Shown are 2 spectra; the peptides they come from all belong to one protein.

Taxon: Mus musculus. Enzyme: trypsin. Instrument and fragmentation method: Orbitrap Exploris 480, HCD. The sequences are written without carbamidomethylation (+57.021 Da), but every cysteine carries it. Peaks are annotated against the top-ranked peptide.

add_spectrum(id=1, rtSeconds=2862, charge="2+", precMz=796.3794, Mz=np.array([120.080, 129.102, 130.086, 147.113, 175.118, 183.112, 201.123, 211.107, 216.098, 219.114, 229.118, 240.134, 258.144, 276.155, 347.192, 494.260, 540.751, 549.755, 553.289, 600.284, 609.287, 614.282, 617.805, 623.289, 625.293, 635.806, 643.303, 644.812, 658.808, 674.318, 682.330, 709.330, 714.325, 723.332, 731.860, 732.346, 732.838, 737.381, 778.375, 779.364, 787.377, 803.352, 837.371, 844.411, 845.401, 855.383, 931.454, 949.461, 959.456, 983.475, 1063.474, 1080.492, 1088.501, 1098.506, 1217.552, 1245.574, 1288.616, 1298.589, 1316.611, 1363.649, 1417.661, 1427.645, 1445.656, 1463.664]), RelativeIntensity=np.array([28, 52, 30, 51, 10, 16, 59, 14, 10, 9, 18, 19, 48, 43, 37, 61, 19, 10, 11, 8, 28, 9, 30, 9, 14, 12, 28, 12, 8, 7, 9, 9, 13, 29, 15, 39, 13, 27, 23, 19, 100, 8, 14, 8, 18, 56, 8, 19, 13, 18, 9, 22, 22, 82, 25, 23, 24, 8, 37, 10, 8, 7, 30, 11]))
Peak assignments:
y(1) +K: 147.113
y(2) +E: 276.155
y(3) +A: 347.192
y(4) +F: 494.260
y(5) +D: 609.287
y(6) +K: 737.381
y(8) +PD: 949.461
y(9)^2 +R: 553.289
y(10)^2 +E: 617.805
y(11) +E: 1363.649
y(11)^2: 682.330
y(12)^2 +V: 731.860
b(2) +EV: 229.118
b(5) +EER: 643.303
b(7) +PD: 855.383
b(8) +K: 983.475
b(9) +D: 1098.506
b(9)^2: 549.755
b(10) +F: 1245.574
b(10)^2: 623.289
b(11) +A: 1316.611
b(11)^2: 658.808
b(12) +E: 1445.656
b(12)^2: 723.332
y(1)-H2O: 129.102
y(1)-NH3: 130.086
y(2)-H2O: 258.144
y(8)-H2O: 931.454
b(2)-H2O: 211.107
b(5)-H2O: 625.293
b(7)-H2O: 837.371
b(9)-H2O: 1080.492
b(9)-H2O^2: 540.751
b(10)-H2O^2: 614.282
b(11)-H2O: 1298.589
b(12)-H2O: 1427.645
b(12)-H2O^2: 714.325
a(2): 201.123
a(11): 1288.616
a(12): 1417.661
precursor-H2O^2: 787.377
internal FA: 219.114
imm F: 120.080
ID: EVEERPDKDFAEK
How sure: very high

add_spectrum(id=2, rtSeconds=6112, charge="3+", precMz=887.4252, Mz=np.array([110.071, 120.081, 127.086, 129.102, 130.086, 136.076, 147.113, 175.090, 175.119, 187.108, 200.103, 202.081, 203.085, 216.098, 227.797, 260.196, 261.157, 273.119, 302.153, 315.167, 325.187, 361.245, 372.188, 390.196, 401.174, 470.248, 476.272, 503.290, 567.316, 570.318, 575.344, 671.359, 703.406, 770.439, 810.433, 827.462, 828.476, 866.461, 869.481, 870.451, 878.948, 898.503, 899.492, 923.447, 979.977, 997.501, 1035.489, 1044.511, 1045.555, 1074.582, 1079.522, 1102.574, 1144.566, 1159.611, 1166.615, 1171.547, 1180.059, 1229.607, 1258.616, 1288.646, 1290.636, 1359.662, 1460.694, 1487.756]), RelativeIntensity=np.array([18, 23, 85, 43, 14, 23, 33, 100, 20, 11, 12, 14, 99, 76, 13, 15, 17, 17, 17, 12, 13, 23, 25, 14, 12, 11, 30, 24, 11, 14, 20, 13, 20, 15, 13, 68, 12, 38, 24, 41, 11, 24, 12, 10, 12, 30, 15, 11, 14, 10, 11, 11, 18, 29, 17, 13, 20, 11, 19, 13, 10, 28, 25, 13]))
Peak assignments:
y(1) +K: 147.113
y(2) +L: 260.196
y(3) +T: 361.245
y(4) +D: 476.272
y(5) +V: 575.344
y(6) +Q: 703.406
y(7) +Y: 866.461
y(8) +M: 997.501
y(9) +F: 1144.566
y(10) +N: 1258.616
y(11) +T: 1359.662
y(12) +K: 1487.756
y(15)^2 +DNE: 923.447
y(16)^2 +L: 979.977
y(18)^2 +AQ: 1079.522
y(20)^2 +SN: 1180.059
y(21)^2 +V: 1229.607
b(2) +AM: 203.085
b(3) +V: 302.153
y(1)-H2O: 129.102
y(1)-NH3: 130.086
y(17)-NH3^2: 1035.489
y(20)-NH3^2: 1171.547
a(2): 175.090
internal VS: 187.108
internal AQ: 200.103
internal SN: 202.081
internal TN: 216.098
internal SNA: 273.119
internal NEK: 372.188
imm F: 120.081
imm Y: 136.076
ID: AMVSNAQLDNEKTNFMYQVDTLK
How sure: very high

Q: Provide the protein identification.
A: Leucine-rich repeat flightless-interacting protein 1 (Lrrfip1, Q3UZ39).

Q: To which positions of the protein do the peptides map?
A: EVEERPDKDFAEK (51-63), AMVSNAQLDNEKTNFMYQVDTLK (118-140).

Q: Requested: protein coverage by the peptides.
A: 36 out of 729 residues (5%).